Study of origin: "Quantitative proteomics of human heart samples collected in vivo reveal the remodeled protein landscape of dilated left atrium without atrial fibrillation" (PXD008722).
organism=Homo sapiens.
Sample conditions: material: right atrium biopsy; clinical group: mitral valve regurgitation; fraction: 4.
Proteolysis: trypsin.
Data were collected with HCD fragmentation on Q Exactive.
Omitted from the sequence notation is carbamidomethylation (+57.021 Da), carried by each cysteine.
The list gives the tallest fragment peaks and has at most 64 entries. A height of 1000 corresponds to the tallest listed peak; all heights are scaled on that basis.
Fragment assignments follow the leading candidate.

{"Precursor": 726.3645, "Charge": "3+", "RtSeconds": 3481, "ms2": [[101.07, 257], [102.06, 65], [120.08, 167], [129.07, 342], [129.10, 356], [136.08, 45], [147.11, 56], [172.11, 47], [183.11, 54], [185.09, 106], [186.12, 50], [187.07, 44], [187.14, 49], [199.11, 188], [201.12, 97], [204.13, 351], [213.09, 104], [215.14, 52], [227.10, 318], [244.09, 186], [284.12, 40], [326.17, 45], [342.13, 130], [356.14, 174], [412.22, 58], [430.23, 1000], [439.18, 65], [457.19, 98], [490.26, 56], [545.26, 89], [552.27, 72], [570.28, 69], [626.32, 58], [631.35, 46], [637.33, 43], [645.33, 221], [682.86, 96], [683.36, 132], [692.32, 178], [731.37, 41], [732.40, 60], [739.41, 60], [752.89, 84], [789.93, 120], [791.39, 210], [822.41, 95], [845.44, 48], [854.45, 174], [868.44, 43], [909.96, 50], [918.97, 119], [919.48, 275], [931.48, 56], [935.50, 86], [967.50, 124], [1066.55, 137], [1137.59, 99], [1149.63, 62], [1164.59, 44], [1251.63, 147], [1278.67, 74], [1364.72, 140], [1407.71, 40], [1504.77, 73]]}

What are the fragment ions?
y1 147.11 | y2 204.13 | y4 430.23 | y5 545.26 | y6 692.32 | y7 791.39 | y8 919.48 | y9 1066.55 | y10 1137.59 | y11 1251.63 | y11(2+) 626.32 | y12 1364.72 | y12(2+) 682.86 | y13(2+) 739.41 | y14(2+) 789.93 | y15(2+) 854.45 | y16(2+) 918.97 | y17(2+) 967.50 | y17(3+) 645.33 | b2 129.07 | b3 244.09 | y1-H2O 129.10 | y2-H2O 186.12 | y4-H2O 412.22 | y15-H2O(2+) 845.44 | y16-H2O(2+) 909.96 | a2 101.07 | DP-CO internal 185.09 | AD internal 187.07 | TI-CO internal 187.14 | PE-CO internal 199.11 | DP internal 213.09 | TI internal 215.14 | PE internal 227.10 | ADP internal 284.12 | DPE internal 342.13 | PEE internal 356.14 | PEET internal 457.19 | KVFD internal 490.26 | PEETI internal 570.28 | PEETIL internal 683.36 | imm(E) 102.06 | imm(F) 120.08

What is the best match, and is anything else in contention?
GADPEETILNAFKVFDPEGK
Confidence: secure